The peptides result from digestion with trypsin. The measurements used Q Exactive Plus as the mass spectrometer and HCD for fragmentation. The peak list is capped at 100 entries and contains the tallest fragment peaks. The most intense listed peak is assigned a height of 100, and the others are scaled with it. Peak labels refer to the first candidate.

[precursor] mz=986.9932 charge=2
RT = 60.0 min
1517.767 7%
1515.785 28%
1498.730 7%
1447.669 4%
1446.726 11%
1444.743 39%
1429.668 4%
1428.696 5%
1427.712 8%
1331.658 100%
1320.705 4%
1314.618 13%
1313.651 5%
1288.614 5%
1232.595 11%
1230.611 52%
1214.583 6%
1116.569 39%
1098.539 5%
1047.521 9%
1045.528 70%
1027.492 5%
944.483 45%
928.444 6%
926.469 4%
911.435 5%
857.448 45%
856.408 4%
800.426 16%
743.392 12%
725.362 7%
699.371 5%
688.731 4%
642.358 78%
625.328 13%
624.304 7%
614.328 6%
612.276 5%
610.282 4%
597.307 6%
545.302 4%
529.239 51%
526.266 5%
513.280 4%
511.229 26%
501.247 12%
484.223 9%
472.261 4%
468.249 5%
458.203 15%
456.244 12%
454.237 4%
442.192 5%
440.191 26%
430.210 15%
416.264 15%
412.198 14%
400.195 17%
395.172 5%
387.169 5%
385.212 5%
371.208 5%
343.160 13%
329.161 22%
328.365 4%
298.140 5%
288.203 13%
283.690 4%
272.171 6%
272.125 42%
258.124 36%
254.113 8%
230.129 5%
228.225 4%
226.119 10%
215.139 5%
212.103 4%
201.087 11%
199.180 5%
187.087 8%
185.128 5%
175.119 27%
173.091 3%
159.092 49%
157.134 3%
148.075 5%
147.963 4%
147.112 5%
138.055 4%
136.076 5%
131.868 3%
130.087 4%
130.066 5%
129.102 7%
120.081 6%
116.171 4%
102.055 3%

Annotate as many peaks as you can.
  175.119 y1
  288.203 y2
  416.264 y3
  545.302 y4
  642.358 y5
  800.426 y7
  857.448 y8
  944.483 y9
  1045.528 y10
  1116.569 y11
  1230.611 y12
  1331.658 y13
  1444.743 y14
  1515.785 y15
  201.087 b2
  272.125 b3
  458.203 b4
  529.239 b5
  928.444 b9
  1428.696 b15
  625.328 y5-NH3
  926.469 y9-H2O
  1313.651 y13-H2O
  1427.712 y14-NH3
  1498.730 y15-NH3
  254.113 b3-H2O
  440.191 b4-H2O
  511.229 b5-H2O
  725.362 b7-H2O
  911.435 b9-NH3
  102.055 a1
  173.091 a2
  430.210 a4
  501.247 a5
  157.134 internal-AI-CO
  185.128 internal-AI
  215.139 internal-IT
  230.129 internal-AW-CO
  258.124 internal-AW
  329.161 internal-AAW
  371.208 internal-WAI
  400.195 internal-AAWA
  468.249 internal-PEQI
  159.092 imm(W)

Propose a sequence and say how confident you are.
EAAWAITNATSGGTPEQIR
Probability: 99%

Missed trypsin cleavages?
Zero.

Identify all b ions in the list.
b2, b3, b4, b5, b9 and b15.